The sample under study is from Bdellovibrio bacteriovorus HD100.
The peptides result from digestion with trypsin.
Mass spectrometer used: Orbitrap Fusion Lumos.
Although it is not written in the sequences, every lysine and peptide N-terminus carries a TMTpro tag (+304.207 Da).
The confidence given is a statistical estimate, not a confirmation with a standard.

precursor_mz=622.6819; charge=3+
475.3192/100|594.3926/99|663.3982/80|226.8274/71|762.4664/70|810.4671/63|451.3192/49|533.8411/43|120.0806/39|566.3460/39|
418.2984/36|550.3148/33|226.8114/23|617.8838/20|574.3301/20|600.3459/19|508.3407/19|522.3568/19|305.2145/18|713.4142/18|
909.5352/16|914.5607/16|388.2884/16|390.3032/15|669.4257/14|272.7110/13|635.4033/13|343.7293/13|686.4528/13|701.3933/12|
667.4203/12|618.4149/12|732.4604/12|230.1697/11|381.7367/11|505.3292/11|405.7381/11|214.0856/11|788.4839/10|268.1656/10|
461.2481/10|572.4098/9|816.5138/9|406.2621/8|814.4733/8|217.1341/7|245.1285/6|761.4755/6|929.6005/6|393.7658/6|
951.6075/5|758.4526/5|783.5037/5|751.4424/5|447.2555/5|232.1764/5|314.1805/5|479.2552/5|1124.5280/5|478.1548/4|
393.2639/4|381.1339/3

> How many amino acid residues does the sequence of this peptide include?
11 residues.

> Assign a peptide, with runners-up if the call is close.
TGSIVFM(+15.99)PFDK
Posterior probability: 99%

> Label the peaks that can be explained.
120.08: Imm-F, 305.21: intact tag, 405.74: y4^2, 406.26: b1, 447.26: y5-CH4SO^2, 451.32: y1, 479.26: y5^2, 550.31: b3, 566.35: y2, 635.40: a4, 663.40: b4, 713.41: y3, 762.47: b5, 810.47: y4, 909.54: b6

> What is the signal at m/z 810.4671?
Assignment for m/z 810.4671: y4, i.e. the last 4 residues (PFDK), charge 1+.

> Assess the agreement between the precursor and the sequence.
Against the calculated m/z of 622.6824, the error is -0.8 ppm.

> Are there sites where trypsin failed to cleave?
No missed cleavages.